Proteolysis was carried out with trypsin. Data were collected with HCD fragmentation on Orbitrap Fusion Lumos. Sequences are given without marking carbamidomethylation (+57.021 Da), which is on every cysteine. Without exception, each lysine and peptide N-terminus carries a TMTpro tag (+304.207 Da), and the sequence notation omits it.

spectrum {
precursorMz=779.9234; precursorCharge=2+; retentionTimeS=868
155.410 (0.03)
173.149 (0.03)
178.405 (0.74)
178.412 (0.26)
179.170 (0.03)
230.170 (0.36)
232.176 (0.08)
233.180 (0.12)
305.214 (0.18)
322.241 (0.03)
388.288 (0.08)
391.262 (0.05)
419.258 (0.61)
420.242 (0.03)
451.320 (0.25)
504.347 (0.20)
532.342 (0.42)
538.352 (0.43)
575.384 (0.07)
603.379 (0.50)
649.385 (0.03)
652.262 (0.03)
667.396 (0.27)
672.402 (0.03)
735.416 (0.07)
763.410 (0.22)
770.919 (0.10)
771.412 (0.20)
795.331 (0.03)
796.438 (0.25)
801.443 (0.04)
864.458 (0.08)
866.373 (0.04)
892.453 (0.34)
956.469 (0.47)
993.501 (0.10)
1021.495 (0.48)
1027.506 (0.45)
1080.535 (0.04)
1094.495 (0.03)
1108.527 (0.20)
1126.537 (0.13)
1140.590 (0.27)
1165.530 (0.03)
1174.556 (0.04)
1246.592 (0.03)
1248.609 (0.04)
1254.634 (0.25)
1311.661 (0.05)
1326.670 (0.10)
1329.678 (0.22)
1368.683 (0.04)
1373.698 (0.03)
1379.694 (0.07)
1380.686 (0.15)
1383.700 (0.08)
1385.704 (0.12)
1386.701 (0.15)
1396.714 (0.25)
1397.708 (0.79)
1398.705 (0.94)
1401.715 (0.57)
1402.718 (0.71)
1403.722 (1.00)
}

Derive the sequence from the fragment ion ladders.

Converting the precursor at m/z 779.9234 (2+) to neutral mass gives 1557.832 Da.

y series read C-terminus first; origin at water plus a proton (19.018):
y1 451.320: +432.302 = K(+304.21)
y2 538.352: +87.032 = S
y3 667.396: +129.044 = E
y4 796.438: +129.042 = E
y5 956.469: +160.031 = C(+57.02)
y6 1027.506: +71.037 = A
y7 1140.590: +113.084 = L/I
Step from the last y ion to MH+: 418.25 = N with the terminal +304.21

b series read N-terminus first; origin at a proton (1.007):
b1 419.258: +418.251 = N with the terminal +304.21
b2 532.342: +113.084 = L/I
b3 603.379: +71.037 = A
b4 763.410: +160.031 = C(+57.02)
b5 892.453: +129.043 = E
b6 1021.495: +129.042 = E
b7 1108.527: +87.032 = S
MH+ less water exceeds the last b ion by 432.30, corresponding to K(+304.21)

Assigned peptide NLACEESK, theoretical mass 1557.832 Da. These steps cannot tell L from I.

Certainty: 0.99
Ion assignments: 305.214 -> tag ion | 391.262 -> a1 | 419.258 -> b1 | 451.320 -> y1 | 504.347 -> a2 | 532.342 -> b2 | 538.352 -> y2 | 575.384 -> a3 | 603.379 -> b3 | 649.385 -> y3-H2O | 667.396 -> y3 | 735.416 -> a4 | 763.410 -> b4 | 770.919 -> precursor-H2O(2+) | 771.412 -> precursor-NH3(2+) | 796.438 -> y4 | 864.458 -> a5 | 892.453 -> b5 | 956.469 -> y5 | 993.501 -> a6 | 1021.495 -> b6 | 1027.506 -> y6 | 1080.535 -> a7 | 1108.527 -> b7 | 1140.590 -> y7